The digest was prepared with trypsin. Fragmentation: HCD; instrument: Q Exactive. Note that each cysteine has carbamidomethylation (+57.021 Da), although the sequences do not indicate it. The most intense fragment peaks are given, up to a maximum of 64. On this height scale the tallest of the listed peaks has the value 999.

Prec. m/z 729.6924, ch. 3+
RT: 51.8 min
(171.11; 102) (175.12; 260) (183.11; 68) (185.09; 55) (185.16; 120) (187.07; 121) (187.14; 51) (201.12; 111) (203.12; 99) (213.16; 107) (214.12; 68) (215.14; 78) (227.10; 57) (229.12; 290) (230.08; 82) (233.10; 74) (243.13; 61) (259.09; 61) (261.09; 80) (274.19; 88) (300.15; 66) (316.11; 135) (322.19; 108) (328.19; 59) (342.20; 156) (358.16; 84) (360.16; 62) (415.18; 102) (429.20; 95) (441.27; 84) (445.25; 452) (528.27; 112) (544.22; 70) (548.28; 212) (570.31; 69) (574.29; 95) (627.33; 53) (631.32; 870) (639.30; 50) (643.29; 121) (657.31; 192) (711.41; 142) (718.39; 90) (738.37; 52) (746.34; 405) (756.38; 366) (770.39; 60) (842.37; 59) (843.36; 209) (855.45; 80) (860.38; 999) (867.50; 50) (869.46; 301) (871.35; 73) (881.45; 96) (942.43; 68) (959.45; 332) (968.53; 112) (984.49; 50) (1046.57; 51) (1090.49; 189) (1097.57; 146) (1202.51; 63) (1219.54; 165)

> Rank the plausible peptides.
{"IGEEVEVLVEMVNDGEGNVR": 0.99}

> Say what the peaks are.
171.11 = b2, 175.12 = y1, 185.16 = int VL-CO, 187.07 = int GE, 201.12 = int EV-CO, 213.16 = int VL, 214.12 = int VN, 229.12 = int EV, 230.08 = int ND, 233.10 = int EM-CO, 259.09 = int EE, 261.09 = int EM, 274.19 = y2, 300.15 = b3, 316.11 = int GEE, 328.19 = int VEV, 342.20 = int EVL, 358.16 = int EEV, 360.16 = int VEM, 415.18 = int GEEV, 429.20 = b4, 441.27 = int VEVL, 445.25 = y4, 528.27 = b5, 574.29 = y5, 631.32 = y6, 639.30 = b6-H2O, 657.31 = b6, 738.37 = b7-H2O, 746.34 = y7, 756.38 = b7, 842.37 = y8-H2O, 843.36 = y8-NH3, 860.38 = y8, 869.46 = b8, 942.43 = y9-NH3, 959.45 = y9, 968.53 = b9, 1090.49 = y10, 1097.57 = b10, 1202.51 = y11-NH3, 1219.54 = y11

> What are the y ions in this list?
y1, y2, y4, y5, y6, y7, y8, y9, y10 and y11.

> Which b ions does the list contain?
b2, b3, b4, b5, b6, b7, b8, b9 and b10.